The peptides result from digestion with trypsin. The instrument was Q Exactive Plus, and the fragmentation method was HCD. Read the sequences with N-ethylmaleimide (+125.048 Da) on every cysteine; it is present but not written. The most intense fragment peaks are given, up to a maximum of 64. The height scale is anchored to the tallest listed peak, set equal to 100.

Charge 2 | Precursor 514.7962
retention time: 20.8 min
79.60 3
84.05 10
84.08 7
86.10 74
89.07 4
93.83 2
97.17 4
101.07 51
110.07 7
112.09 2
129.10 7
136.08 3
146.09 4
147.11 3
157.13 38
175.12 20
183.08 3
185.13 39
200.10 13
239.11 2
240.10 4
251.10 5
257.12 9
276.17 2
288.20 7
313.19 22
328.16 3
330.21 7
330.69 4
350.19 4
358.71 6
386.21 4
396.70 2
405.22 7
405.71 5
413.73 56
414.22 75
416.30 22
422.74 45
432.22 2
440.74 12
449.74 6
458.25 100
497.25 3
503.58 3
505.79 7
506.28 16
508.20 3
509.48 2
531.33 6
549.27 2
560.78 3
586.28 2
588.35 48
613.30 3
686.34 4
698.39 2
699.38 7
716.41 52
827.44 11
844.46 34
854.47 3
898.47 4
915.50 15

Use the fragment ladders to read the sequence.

The neutral mass calculated from the precursor m/z 514.7962 and charge 2+ is 1027.578 Da.

y series, read from the C-terminus, beginning at water plus a proton (19.018):
y1 175.12: +156.10 = R
y2 288.20: +113.08 = L/I
y3 416.30: +128.10 = K
y4 531.33: +115.03 = D
y5 588.35: +57.02 = G
y6 716.41: +128.06 = Q
y7 844.46: +128.05 = Q
y8 915.50: +71.04 = A
From the last y ion to the intact peptide (MH+): 113.09 = L/I

Reading the b ions from the N-terminus, with a proton (1.007) as the start:
b2 185.13: +184.12 = possibly A + L/I
b3 313.19: +128.06 = Q
b ion 613.30: +300.11 = possibly H + Y, or N + W
b ion 854.47: +241.17 = possibly K + L/I
MH+ - H2O - last b ion: 156.10 = R

Peptide: IAQQGDKIR | calculated mass: 1027.577 Da. These steps cannot tell L from I.

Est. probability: 0.99
Marked peaks:
* 84.05 = imm. Q-NH3
* 84.08 = imm. K-NH3
* 86.10 = imm. L/I
* 101.07 = imm. Q
* 112.09 = imm. R-NH3
* 157.13 = a2
* 175.12 = y1
* 185.13 = b2
* 200.10 = internal AQ
* 257.12 = internal QQ
* 288.20 = y2
* 313.19 = b3
* 328.16 = internal AQQ
* 350.19 = y6-NH3^2
* 358.71 = y6^2
* 413.73 = y7-H2O^2
* 414.22 = y7-NH3^2
* 416.30 = y3
* 422.74 = y7^2
* 449.74 = y8-NH3^2
* 458.25 = y8^2
* 505.79 = p-H2O^2
* 506.28 = p-NH3^2
* 531.33 = y4
* 588.35 = y5
* 613.30 = b6
* 698.39 = y6-H2O
* 699.38 = y6-NH3
* 716.41 = y6
* 827.44 = y7-NH3
* 844.46 = y7
* 854.47 = b8
* 898.47 = y8-NH3
* 915.50 = y8